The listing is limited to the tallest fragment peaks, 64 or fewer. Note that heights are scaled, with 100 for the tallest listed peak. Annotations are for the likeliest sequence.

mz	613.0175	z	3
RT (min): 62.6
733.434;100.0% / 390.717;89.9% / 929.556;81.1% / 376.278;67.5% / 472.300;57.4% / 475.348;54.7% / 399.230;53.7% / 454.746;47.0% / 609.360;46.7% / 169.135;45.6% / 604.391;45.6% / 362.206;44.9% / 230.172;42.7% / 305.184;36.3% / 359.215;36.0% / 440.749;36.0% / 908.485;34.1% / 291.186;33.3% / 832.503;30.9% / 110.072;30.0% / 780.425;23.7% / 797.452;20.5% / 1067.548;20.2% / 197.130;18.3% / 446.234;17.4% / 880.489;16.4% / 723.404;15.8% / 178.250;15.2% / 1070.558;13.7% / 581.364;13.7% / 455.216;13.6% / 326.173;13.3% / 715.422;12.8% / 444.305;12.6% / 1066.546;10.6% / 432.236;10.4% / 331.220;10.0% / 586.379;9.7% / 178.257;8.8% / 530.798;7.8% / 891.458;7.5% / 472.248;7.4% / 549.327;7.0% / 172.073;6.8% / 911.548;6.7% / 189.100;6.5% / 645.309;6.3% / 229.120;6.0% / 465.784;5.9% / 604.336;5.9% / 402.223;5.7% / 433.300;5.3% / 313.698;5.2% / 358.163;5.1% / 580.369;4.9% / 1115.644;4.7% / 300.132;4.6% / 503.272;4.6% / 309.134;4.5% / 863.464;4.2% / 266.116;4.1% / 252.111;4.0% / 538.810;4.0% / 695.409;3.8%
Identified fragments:
- 376.278: y1
- 475.348: y2
- 604.391: y3
- 733.434: y4
- 832.503: y5
- 929.556: y6
- 359.215: b1
- 472.300: b2
- 609.360: b3
- 305.184: b3^2
- 723.404: b4
- 362.206: b4^2
- 780.425: b5
- 390.717: b5^2
- 908.485: b6
- 454.746: b6^2
- 503.272: b7^2
- 586.379: y3-H2O
- 715.422: y4-H2O
- 911.548: y6-H2O
- 891.458: b6-NH3
- 446.234: b6-NH3^2
- 331.220: a1
- 444.305: a2
- 581.364: a3
- 695.409: a4
- 880.489: a6
- 169.135: internal-PV-CO
- 172.073: internal-NG
- 197.130: internal-PV
- 229.120: internal-VE
- 252.111: internal-HN
- 300.132: internal-NGQ
- 309.134: internal-HNG
- 326.173: internal-PVE
- 358.163: internal-VEE
- 455.216: internal-PVEE
- 110.072: imm(H)
- 230.172: tag ion
Best match: [+229.1629]-ELHNGQPVEEVK[+229.1629] (confidence 0.99)
Mods: a TMT 6/10/11-plex tag on the N-terminus and a TMT 6/10/11-plex tag on K12; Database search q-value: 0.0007; Protein's organism: Desulfitobacterium hafniense; Measured neutral mass: 1836.031 Da; Order taken from the database: none

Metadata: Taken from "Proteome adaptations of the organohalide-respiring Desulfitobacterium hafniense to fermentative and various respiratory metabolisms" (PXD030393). The specimen is from Desulfitobacterium hafniense DCB-2. Sample details: strain: DCB-2; material: cells; extract: OFF-Gel peptide fraction; fraction: 03. Digestion enzyme: trypsin. How were the spectra acquired? On Orbitrap Fusion Lumos, using HCD.